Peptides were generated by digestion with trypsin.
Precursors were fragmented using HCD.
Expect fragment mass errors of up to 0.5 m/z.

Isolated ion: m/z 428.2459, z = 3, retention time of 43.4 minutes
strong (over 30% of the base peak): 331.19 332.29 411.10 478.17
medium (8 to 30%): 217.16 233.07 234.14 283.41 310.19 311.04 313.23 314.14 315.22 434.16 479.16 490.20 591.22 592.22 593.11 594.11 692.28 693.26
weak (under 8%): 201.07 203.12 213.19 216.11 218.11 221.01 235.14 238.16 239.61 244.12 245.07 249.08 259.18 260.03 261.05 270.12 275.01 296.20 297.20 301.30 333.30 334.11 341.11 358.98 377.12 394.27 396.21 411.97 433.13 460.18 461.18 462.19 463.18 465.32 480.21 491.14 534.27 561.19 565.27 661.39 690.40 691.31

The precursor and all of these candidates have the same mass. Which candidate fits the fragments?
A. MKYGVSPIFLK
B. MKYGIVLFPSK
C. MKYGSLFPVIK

B = MKYGIVLFPSK. The b and y ion matches total 4 for A, 12 for B and 5 for C.

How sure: 0.99
Ion assignments: 234.14 (y2) | 260.03 (b2) | 331.19 (y3) | 478.17 (y4) | 479.16 (y4 13C) | 591.22 (y5) | 593.11 (b5) | 690.40 (y6) | 692.28 (b6)